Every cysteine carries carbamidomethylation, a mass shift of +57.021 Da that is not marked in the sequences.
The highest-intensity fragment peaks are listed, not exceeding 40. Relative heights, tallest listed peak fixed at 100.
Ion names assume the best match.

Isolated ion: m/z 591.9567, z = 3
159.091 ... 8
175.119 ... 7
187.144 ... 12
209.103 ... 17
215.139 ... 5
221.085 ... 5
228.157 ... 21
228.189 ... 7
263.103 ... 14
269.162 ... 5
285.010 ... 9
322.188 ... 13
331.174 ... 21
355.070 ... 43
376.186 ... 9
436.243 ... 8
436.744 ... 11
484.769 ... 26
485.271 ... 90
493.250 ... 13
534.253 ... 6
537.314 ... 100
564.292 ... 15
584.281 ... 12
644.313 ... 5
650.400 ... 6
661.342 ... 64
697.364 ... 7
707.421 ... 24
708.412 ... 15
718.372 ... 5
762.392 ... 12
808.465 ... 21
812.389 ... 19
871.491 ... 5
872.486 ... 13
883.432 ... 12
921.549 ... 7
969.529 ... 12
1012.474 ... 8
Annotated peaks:
175.119,y1
493.250,y4
564.292,y5
661.342,y6
331.174,y6++
762.392,y7
209.103,b2
322.188,b3
584.281,b5
697.364,b6
812.389,b7
883.432,b8
1012.474,b9
644.313,y6-NH3
376.186,internal LFD
Suggested sequence: AHLFDLDAETPANGFR (confidence 99%)
Modified residues: none
Formula: C79H116N22O25
Calculated monoisotopic mass: 1772.8482 Da
Precursor mass error: +0.0 ppm
Cleavages seen: 11 of 15
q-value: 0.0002
Neutral mass: 1772.848 Da
Residues the ladder does not order: A1-H2, F4-D5, N13-F15

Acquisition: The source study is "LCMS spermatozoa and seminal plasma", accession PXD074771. Source species: Equus caballus. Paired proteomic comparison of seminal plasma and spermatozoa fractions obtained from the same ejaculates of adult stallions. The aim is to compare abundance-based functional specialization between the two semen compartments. Enzyme: trypsin. Measured on Q Exactive HF (HCD).